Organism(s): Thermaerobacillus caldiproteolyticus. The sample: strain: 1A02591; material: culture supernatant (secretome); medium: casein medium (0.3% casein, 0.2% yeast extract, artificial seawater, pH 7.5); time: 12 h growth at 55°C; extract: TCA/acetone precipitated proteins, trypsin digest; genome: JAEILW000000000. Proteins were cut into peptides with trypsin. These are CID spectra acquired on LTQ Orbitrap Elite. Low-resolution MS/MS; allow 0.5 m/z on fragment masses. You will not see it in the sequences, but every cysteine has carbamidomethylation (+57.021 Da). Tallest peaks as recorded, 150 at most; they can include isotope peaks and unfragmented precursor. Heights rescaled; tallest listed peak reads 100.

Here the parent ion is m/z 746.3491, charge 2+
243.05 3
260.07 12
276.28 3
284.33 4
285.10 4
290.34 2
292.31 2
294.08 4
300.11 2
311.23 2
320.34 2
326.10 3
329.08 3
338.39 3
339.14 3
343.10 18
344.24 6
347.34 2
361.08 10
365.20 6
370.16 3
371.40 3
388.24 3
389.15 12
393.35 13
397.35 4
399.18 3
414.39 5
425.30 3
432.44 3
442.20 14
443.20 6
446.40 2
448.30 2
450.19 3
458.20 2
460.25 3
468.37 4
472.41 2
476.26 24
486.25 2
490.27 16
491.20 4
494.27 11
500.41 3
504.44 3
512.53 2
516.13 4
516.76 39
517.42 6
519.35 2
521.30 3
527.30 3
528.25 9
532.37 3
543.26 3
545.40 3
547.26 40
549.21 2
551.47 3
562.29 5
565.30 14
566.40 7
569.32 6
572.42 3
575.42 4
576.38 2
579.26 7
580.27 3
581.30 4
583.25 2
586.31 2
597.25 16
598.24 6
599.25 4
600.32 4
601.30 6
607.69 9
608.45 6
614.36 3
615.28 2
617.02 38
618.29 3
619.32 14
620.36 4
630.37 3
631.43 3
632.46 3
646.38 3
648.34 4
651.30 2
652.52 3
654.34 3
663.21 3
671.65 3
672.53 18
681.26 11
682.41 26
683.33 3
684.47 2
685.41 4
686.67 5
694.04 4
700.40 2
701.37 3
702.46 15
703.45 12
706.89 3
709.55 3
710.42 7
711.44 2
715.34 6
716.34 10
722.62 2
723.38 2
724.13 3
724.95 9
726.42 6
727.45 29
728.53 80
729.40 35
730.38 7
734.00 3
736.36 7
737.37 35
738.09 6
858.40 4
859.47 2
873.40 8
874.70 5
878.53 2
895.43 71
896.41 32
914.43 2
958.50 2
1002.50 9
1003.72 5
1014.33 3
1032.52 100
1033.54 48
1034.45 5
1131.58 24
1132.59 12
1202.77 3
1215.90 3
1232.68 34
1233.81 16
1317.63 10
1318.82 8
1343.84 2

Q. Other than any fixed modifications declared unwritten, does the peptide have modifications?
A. No modification to report.

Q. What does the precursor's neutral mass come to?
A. With 1.00728 as the proton mass, (m/z − 1.00728) × 2 = 1490.684 Da.

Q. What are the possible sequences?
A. MQTVHFEETVDR
Match confidence: secure

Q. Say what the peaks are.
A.
mz,ion
1032.52,y_8
895.43,y_7
1033.54,y_8 isotope
516.76,y_8++
617.02,y_10++
737.37,parent-H2O++
1232.68,y_10
896.41,y_7 isotope
1131.58,y_9
343.10,b_3-H2O
490.27,y_4
1233.81,y_10 isotope
597.25,b_5
442.20,b_4-H2O
619.32,y_5
260.07,b_2
389.15,y_3
1132.59,y_9 isotope
716.34,a_6
1317.63,b_11
361.08,b_3
1002.50,b_8
1318.82,b_11 isotope
873.40,b_7
579.26,b_5-H2O
569.32,a_5
726.42,b_6-H2O
601.30,y_5-H2O
598.24,b_5 isotope
491.20,y_4 isotope
620.36,y_5 isotope
243.05,b_2-NH3
460.25,b_4

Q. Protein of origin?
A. Putative phosphoesterase HNR31_001748 (HNR31_001748, A0A7V9Z6H1), residues 136 to 147.

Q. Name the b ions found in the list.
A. b2, b3, b4, b5, b7, b8 and b11.

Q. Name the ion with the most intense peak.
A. The m/z 1032.52 peak is y_8, meaning the last 8 residues (HFEETVDR), charge 1+.